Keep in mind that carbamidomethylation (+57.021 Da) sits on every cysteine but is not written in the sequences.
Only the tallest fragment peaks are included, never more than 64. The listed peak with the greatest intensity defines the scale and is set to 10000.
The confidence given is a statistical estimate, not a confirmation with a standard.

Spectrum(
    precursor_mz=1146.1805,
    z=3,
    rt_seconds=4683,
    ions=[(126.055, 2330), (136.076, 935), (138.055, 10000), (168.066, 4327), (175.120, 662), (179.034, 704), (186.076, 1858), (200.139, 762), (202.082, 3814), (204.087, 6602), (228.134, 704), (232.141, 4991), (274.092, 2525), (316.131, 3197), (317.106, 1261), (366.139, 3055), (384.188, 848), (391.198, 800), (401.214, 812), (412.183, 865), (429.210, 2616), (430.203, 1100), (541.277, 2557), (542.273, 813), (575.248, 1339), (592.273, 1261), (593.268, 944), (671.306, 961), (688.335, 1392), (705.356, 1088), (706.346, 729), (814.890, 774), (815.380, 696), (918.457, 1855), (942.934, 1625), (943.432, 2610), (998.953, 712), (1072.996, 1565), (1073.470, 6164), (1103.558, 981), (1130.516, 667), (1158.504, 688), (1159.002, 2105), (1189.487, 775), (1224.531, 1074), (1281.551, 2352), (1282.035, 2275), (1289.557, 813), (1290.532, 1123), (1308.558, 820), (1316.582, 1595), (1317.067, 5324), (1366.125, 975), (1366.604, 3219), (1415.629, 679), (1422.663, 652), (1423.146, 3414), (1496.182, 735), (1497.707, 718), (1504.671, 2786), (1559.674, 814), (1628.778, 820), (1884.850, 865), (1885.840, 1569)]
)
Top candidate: no confident match
Neutral mass: 3435.520 Da

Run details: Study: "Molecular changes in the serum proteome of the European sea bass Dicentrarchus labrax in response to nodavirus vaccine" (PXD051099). Sample from Dicentrarchus labrax. The digestion used trypsin. Data were collected on Orbitrap Exploris 480.